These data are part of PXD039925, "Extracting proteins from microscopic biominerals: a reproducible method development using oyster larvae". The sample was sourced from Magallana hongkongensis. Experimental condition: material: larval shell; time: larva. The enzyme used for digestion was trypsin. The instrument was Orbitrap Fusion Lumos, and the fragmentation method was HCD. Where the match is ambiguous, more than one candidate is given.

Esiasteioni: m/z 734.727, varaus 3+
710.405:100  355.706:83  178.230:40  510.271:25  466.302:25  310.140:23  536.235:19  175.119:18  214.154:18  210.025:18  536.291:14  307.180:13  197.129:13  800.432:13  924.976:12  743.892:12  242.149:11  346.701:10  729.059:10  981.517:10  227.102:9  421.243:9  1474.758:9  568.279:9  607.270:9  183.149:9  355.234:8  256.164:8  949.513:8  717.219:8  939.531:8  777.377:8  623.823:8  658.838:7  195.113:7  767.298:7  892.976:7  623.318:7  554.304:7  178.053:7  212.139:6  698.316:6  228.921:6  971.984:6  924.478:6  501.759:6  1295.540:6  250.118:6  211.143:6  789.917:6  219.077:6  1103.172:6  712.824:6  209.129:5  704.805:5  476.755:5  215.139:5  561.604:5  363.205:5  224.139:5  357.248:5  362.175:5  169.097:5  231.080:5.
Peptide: QLITM[Oxidation]LGLAPEPPDPPAGGRR - secure
PTMs: oxidation on M5; Matched intensity: 62%; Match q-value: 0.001; Neutral mass: 2201.159 Da
Peak annotations: 169.097 int. AP; 175.119 y1; 195.113 int. PP; 197.129 int. IT-H2O; 214.154 a2; 215.139 int. IT; 224.139 b2-H2O; 227.102 int. PE; 242.149 b2; 307.180 y6^2+; 310.140 int. PPD; 355.234 b3; 355.706 y7^2+; 362.175 int. ITM[Oxidation]; 501.759 y10-NH3^2+; 510.271 y10^2+; 536.235 int. PEPPD; 536.291 int. PPAGGR; 623.318 y12^2+; 623.823 y12^2+ isotope; 658.838 y13^2+; 710.405 y7; 729.059 precursor-NH3^3+; 743.892 y15^2+; 800.432 y16^2+; 924.478 y18^2+; 924.976 y18^2+ isotope; 939.531 b9-H2O; 1474.758 b14-H2O